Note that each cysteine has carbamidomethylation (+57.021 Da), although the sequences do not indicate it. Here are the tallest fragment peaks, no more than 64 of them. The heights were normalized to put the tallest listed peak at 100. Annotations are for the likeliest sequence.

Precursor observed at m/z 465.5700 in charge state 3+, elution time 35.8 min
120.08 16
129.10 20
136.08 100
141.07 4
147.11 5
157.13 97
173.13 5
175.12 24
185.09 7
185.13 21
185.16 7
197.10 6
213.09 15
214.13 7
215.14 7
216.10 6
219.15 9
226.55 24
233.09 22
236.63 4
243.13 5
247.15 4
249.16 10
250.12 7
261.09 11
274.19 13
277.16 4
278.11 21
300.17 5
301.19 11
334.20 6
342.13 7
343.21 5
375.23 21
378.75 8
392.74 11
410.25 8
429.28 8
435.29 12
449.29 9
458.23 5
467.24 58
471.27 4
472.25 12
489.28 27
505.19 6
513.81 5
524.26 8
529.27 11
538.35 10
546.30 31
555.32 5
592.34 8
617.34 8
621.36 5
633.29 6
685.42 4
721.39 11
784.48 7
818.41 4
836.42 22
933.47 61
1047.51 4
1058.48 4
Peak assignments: 129.10 = y1-H2O, 136.08 = immonium Y, 147.11 = y1, 157.13 = a2, 185.09 = int PD-CO, 185.13 = b2, 213.09 = int PD, 249.16 = int LY-CO, 250.12 = int YN-CO, 277.16 = int LY, 278.11 = int YN, 301.19 = y3, 342.13 = int PDE, 429.28 = y4, 458.23 = y8-H2O²⁺, 467.24 = y8²⁺, 505.19 = int PDEY, 524.26 = y9²⁺, 633.29 = int PDEYK, 721.39 = y6, 818.41 = y7-H2O, 836.42 = y7, 933.47 = y8, 1047.51 = y9
Proposed sequence: ALYNPDEYKGPK
ID confidence: almost certain, 99%
Modified residues: none
Formula: C64H95N15O20
Bonds covered: 8 of 11
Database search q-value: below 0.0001
Taxon: Fervidobacterium pennivorans
Neutral mass: 1393.688 Da
Cleavage: one end was not made by the enzyme
Residues the ladder does not order: A1-L2, E7-Y8, G10-P11

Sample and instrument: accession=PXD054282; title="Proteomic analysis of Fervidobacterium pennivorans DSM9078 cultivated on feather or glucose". organism=Fervidobacterium pennivorans DSM 9078. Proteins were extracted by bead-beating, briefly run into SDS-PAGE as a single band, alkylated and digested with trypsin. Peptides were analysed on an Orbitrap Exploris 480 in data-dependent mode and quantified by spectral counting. The proteins were cleaved with trypsin. MS/MS acquired on Orbitrap Exploris 480.